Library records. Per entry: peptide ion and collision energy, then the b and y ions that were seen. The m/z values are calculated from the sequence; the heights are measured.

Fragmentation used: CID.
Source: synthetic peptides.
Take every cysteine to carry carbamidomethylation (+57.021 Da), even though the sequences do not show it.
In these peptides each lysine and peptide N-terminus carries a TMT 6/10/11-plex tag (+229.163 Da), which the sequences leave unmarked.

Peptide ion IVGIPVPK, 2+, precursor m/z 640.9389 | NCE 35
343.2543	27	b1
376.2757	5	y1
442.3227	21	b2
473.3285	100	y2
499.3441	62	b3
572.3969	3	y3
612.4282	89	b4
669.4497	86	y4
709.4810	3	b5
782.5338	6	y5
808.5494	26	b6
839.5552	19	y6
938.6236	21	y7

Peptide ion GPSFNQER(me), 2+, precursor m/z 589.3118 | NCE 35
189.1346	30	y1
287.1917	24	b1
318.1772	3	y2
354.1772	3	y5 2+
384.2444	1	b2
397.6932	2	y6 2+
446.2358	10	y3
471.2765	28	b3
560.2787	15	y4
618.3448	29	b4
707.3471	10	y5
732.3878	29	b5
794.3792	4	y6
860.4464	28	b6
891.4319	47	y7
989.4890	100	b7

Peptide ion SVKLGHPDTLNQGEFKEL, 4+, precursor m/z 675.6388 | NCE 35
383.2390	2	y4 2+
431.5957	5	b8 3+
443.8099	1	b4 2+
465.2783	5	b9 3+
472.3207	3	b5 2+
476.2711	2	y6 2+
502.9730	6	b10 3+
540.8502	27	b6 2+
583.6735	41	b12 3+
586.3071	2	y13 3+
589.3765	2	b7 2+
597.3218	9	y8 2+
602.6807	24	b13 3+
618.4024	15	y3
643.0089	100	y15 3+
645.6948	83	b14 3+
653.8638	5	y9 2+
694.7177	17	b15 3+
697.4138	2	b9 2+
704.3877	2	y10 2+
753.9559	13	b10 2+
765.4708	18	y4
773.5286	2	b3
795.1177	3	y17 3+
810.4276	5	y12 2+
810.9773	20	b11 2+
813.8036	10	b16 3+
856.8178	3	b17 3+
875.0066	9	b12 2+
886.6126	1	b4
894.5134	6	y5
903.5173	5	b13 2+
951.5349	14	y6
968.0386	5	b14 2+
1079.5934	2	y7
1080.6930	2	b6
1193.6364	3	y8

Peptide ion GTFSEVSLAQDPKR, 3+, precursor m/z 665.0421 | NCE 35
287.1917	1	b1
315.2184	100	y3 2+
372.7319	2	y4 2+
388.2393	2	b2
436.7612	1	y5 2+
472.2798	10	y6 2+
528.8218	2	y7 2+
535.3077	3	b3
572.3378	4	y8 2+
622.3398	15	b4
629.4296	19	y3
686.3933	1	y10 2+
729.9093	6	y11 2+
744.4565	2	y4
751.3824	17	b5
850.4508	7	b6
853.9673	5	y13 2+
872.5151	3	y5
910.0037	11	b13 2+
937.4828	7	b7
943.5522	3	y6
1050.5669	3	b8
1121.6040	3	b9
1143.6683	2	y8
1249.6626	2	b10
1364.6896	34	b11

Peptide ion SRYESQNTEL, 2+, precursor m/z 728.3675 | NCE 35
473.3033	3	b2
476.2351	1	y4
490.7536	4	b6 2+
547.7750	14	b7 2+
598.2989	14	b8 2+
636.3667	2	b3
662.8202	100	b9 2+
691.3257	1	y6
765.4092	9	b4
852.4413	2	b5
980.4999	4	b6
1094.5428	4	b7
1195.5905	2	b8

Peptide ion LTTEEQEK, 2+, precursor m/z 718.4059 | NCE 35
343.2543	54	b1
376.2757	71	y1
444.3019	30	b2
446.2347	3	y5 2+
496.7585	2	y6 2+
505.3183	26	y2
545.3496	21	b3
547.2823	19	y7 2+
633.3769	64	y3
674.3922	64	b4
762.4195	52	y4
803.4348	59	b5
891.4621	26	y5
931.4934	25	b6
992.5098	54	y6
1060.5360	52	b7
1093.5575	100	y7

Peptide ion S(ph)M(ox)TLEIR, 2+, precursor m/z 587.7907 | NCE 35
175.1190	7	y1
288.2030	100	y2
397.1686	12	b1
417.2456	18	y3
530.3297	36	y4
544.2040	8	b2
631.3774	5	y5
645.2516	1	b3
758.3357	3	b4
778.4128	12	y6
887.3783	67	b5
1000.4623	12	b6

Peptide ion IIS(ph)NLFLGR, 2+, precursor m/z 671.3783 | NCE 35
232.1404	1	y2
343.2543	3	b1
345.2245	3	y3
456.3383	2	b2
492.2929	5	y4
605.3770	1	y5
623.3367	100	b3
719.4199	7	y6
850.4637	3	b5
886.4183	1	y7
997.5321	3	b6
999.5023	1	y8
1110.6162	2	b7

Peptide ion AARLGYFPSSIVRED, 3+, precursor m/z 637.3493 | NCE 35
264.6764	11	b3 2+
301.2073	6	b1
321.2184	2	b4 2+
349.7292	6	b5 2+
372.2444	4	b2
403.2061	4	y7 2+
419.1885	6	y3
431.2608	21	b6 2+
451.7325	11	y8 2+
504.7950	53	b7 2+
518.2569	19	y4
525.2667	4	y9 2+
528.3455	2	b3
553.3214	17	b8 2+
596.8375	15	b9 2+
606.7984	9	y10 2+
631.3409	28	y5
640.3535	34	b10 2+
641.4296	17	b4
691.8512	6	y12 2+
696.8955	100	b11 2+
698.4510	38	b5
718.3730	26	y6
746.4297	74	b12 2+
769.9017	11	y13 2+
805.4050	47	y7
824.4802	4	b13 2+
861.5144	9	b6
902.4578	98	y8
1008.5828	9	b7
1049.5262	11	y9
1212.5895	2	y10
1269.6110	4	y11
1279.6996	2	b10
1382.6951	4	y12

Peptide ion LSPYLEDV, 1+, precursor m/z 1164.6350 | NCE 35
343.2543	3	b1
430.2863	17	b2
527.3391	1	b3
690.4024	19	b4
735.3560	9	y6
803.4865	24	b5
822.3880	6	y7
932.5291	43	b6
1047.5560	100	b7

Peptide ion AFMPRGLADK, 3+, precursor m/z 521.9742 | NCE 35
188.6415	3	y1 2+
301.2073	8	b1
366.7263	2	y5 2+
376.2757	83	y1
416.7387	46	b5 2+
444.7769	5	y6 2+
445.2494	8	b6 2+
448.2757	14	b2
491.3027	28	y2
493.3032	11	y7 2+
501.7914	9	b7 2+
537.3100	9	b8 2+
558.8235	11	y8 2+
562.3398	32	y3
579.3162	38	b3
594.8235	100	b9 2+
632.3577	26	y9 2+
675.4238	8	y4
676.3690	3	b4
732.4453	29	y5
985.5992	2	y7

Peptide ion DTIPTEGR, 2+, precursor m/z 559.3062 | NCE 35
175.1190	12	y1
231.6190	5	y4 2+
232.1404	86	y2
345.1971	47	b1
361.1830	5	y3
387.2112	4	y7 2+
446.2448	73	b2
462.2307	4	y4
656.3817	4	b4
672.3675	15	y6
757.4293	22	b5
773.4152	55	y7
886.4719	100	b6
943.4934	17	b7

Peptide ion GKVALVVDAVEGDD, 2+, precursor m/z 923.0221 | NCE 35
435.1358	2	y4
534.2042	1	y5
563.3916	13	b7 2+
605.2413	1	y6
620.9051	100	b8 2+
644.4496	4	b2
656.4236	64	b9 2+
705.9579	26	b10 2+
743.5180	4	b3
770.4792	46	b11 2+
798.9899	10	b12 2+
814.5551	8	b4
819.3367	2	y8
856.5034	63	b13 2+
927.6392	5	b5
1026.7075	12	b6
1125.7760	9	b7
1240.8030	8	b8
1311.8401	5	b9
1410.9084	4	b10

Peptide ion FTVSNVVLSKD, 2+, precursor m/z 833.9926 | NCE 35
377.2386	21	b1
445.2814	4	y6 2+
478.2863	33	b2
491.3027	13	y2
577.3547	33	b3
578.3347	58	y3
645.8770	2	y10 2+
664.3867	19	b4
691.4188	56	y4
767.4739	100	b10 2+
778.4297	47	b5
790.4872	71	y5
877.4981	57	b6
889.5556	19	y6
976.5665	56	b7
1003.5985	21	y7
1089.6505	43	b8
1090.6306	91	y8
1176.6826	13	b9
1189.6990	27	y9
1290.7467	38	y10